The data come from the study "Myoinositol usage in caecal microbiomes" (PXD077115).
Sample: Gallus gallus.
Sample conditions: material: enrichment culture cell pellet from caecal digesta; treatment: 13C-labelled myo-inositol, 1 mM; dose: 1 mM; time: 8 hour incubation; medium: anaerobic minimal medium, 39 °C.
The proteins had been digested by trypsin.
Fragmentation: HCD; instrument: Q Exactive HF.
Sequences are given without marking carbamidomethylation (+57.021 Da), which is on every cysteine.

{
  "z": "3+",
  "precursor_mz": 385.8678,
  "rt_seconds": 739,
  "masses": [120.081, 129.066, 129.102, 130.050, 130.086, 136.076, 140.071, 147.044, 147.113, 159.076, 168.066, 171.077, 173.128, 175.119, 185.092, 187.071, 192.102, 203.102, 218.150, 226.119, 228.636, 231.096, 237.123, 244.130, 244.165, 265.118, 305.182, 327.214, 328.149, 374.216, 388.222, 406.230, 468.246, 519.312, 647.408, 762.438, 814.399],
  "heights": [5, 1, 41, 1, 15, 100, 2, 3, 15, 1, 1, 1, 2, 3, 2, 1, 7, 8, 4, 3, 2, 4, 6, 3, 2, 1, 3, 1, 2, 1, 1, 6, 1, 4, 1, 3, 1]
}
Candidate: YTEDKITSAK
Probability: 99%
Elemental formula: C50H82N12O19
Monoisotopic mass: 1154.5819 Da
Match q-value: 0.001
Protein's organism: Gallus gallus
Marked peaks: Imm-Y at 136.076, y1-H2O at 129.102, y1-NH3 at 130.086, y1 at 147.113, internal TE-CO at 203.102, y4 at 406.230, a2 at 237.123, y2 at 218.150, internal TE at 231.096, y5 at 519.312, y7 at 762.438, internal DK at 244.130, y3 at 305.182, y6 at 647.408, b2 at 265.118, internal SA at 159.076, y4-H2O at 388.222